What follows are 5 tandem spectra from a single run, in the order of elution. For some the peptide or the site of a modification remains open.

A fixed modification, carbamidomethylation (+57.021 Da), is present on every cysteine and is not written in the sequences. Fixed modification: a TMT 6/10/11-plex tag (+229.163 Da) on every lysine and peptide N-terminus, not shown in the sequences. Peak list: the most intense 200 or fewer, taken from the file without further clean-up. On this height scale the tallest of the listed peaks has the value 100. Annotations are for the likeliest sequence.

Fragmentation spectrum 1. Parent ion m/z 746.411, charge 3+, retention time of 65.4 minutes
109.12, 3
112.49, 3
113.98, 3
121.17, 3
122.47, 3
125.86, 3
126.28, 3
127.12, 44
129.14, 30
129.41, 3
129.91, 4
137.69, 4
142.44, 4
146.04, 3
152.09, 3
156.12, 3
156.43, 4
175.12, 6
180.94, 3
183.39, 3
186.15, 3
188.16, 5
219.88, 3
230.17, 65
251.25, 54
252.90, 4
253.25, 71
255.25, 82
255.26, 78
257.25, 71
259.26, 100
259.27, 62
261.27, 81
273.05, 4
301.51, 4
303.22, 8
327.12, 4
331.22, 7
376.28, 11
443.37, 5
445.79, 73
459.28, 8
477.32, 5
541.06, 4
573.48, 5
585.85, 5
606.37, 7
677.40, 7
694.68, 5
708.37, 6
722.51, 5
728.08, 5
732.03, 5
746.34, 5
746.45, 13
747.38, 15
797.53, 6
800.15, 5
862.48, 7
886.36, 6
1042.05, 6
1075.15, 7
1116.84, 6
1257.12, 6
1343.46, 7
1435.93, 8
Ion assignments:
- 376.28: y1 +K
- 477.32: y2 +T
- 606.37: y3 +E
- 677.40: y4 +A
- 862.48: y6 +GQ
- 331.22: b1 +T
- 459.28: b2 +Q
- 708.37: b9-NH3(2+)
- 303.22: a1
- 230.17: tag ion
- 127.12: reporter ion
- 129.14: reporter ion
Candidate: TQAENNMKGQAETK
Est. probability: 80%
Alternative assignments: other [20%]
Precursor neutral mass: 2236.211 Da

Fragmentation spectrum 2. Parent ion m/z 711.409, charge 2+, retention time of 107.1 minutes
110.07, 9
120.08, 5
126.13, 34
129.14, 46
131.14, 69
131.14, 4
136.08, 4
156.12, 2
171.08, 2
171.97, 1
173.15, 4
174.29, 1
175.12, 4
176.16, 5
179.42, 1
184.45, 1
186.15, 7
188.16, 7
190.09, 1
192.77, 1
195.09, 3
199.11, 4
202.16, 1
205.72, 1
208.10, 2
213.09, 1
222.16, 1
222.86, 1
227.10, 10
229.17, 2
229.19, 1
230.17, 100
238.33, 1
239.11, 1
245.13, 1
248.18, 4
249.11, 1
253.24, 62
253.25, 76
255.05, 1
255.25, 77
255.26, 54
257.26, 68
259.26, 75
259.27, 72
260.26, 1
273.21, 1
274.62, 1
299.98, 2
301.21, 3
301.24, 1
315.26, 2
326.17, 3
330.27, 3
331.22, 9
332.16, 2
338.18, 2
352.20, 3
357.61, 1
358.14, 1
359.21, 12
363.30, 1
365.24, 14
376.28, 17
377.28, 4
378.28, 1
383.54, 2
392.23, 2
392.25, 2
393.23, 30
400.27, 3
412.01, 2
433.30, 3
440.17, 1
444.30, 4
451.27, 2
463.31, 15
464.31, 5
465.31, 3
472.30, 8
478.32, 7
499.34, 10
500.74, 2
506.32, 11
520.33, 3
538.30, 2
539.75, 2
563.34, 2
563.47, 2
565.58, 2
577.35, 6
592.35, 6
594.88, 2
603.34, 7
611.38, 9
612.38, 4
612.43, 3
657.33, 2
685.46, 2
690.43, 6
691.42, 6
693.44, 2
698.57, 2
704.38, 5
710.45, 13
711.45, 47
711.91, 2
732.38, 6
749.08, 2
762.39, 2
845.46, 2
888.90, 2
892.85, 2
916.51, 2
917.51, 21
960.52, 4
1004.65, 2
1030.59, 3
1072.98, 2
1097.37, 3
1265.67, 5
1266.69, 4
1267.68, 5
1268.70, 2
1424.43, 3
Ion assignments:
- 376.28: y1 +K
- 463.31: y2 +S
- 520.33: y3 +G
- 577.35: y4 +G
- 690.43: y5 +I
- 359.21: b1 +E
- 472.30: b2 +I
- 603.34: b3 +M
- 732.38: b4 +E
- 845.46: b5 +I
- 331.22: a1
- 444.30: a2
- 704.38: a4
- 230.17: tag ion
- 126.13: reporter ion
- 129.14: reporter ion
- 131.14: reporter ion
- 131.14: reporter ion
- 377.28: y1+i
- 378.28: y1+2i
- 464.31: y2+i
- 465.31: y2+2i
Candidate: EIMEIGGSK
Est. probability: 90%
Modified residues: only the fixed ones | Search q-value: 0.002 | Precursor neutral mass: 1420.803 Da | Residues whose order the peaks leave open: none

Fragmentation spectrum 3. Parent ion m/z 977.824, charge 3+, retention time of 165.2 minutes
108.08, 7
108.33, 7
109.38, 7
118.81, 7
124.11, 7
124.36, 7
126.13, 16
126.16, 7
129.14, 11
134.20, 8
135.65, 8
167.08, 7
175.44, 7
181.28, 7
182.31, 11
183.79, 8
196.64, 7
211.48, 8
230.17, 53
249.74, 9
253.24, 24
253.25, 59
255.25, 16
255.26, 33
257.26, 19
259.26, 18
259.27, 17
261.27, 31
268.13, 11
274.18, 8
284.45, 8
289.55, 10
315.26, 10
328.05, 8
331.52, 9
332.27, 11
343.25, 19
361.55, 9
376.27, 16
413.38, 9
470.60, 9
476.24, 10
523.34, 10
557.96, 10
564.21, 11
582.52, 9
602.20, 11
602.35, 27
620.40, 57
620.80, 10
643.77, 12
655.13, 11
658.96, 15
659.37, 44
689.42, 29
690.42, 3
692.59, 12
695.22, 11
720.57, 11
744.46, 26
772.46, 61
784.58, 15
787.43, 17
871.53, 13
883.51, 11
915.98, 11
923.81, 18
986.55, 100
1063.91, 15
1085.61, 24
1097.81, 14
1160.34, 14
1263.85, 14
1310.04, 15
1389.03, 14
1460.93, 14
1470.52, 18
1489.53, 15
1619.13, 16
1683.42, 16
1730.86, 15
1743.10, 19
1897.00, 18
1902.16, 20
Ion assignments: no ion series assigned
Candidate: no peptide assigned
Precursor neutral mass: 2930.450 Da

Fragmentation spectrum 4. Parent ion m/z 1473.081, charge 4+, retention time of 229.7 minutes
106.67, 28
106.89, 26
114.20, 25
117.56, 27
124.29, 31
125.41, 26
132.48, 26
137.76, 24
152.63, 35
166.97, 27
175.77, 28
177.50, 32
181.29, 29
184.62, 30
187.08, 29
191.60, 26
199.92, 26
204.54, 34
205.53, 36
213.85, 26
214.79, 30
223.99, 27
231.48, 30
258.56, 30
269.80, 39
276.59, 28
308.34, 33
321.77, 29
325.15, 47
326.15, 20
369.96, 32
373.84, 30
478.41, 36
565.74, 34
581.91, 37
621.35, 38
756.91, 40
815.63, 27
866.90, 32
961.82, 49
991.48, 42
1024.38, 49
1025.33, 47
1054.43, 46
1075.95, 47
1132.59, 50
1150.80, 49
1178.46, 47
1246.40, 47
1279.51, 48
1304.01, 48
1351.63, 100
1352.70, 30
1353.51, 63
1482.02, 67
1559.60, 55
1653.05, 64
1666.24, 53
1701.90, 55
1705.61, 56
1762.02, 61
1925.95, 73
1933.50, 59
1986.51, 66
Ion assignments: no ion series assigned
Candidate: not identified
Precursor neutral mass: 5888.295 Da

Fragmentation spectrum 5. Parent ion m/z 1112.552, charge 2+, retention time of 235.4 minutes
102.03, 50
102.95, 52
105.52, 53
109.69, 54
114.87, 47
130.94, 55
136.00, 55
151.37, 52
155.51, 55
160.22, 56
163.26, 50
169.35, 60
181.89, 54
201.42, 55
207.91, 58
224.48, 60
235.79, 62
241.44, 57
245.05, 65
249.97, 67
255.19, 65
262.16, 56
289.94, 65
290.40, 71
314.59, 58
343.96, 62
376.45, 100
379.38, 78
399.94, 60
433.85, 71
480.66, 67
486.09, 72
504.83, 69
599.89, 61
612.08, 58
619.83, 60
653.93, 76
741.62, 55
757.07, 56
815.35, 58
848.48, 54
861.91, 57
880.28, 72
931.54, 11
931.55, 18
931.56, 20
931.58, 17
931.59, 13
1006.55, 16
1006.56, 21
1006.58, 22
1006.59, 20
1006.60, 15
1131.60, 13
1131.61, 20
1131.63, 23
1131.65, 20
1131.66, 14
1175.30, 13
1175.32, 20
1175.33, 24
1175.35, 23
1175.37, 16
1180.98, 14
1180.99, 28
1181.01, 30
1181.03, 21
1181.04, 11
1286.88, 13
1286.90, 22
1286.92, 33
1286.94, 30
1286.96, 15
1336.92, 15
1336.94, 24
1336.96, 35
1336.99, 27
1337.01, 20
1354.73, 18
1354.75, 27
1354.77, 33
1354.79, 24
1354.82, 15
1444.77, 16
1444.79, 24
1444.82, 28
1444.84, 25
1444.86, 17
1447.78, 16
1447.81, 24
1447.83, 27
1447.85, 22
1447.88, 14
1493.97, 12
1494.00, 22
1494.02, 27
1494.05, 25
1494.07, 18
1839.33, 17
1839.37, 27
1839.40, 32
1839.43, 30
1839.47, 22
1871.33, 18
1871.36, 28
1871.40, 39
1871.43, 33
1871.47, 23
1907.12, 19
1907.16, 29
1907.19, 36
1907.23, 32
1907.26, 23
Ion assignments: no ion series assigned
Candidate: no reliable match
Precursor neutral mass: 2223.089 Da

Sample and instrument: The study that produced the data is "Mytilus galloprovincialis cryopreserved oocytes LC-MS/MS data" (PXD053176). Sample species: Mytilus galloprovincialis. Conditions of this sample: material: oocytes; multiplexed conditions: seawater control, DMSO 1.5 M, ethylene glycol 1.5 M, each cryoprotectant with flash freezing or monitored slow freezing; fraction: 4. Digest: trypsin. Recorded on LTQ Orbitrap Elite.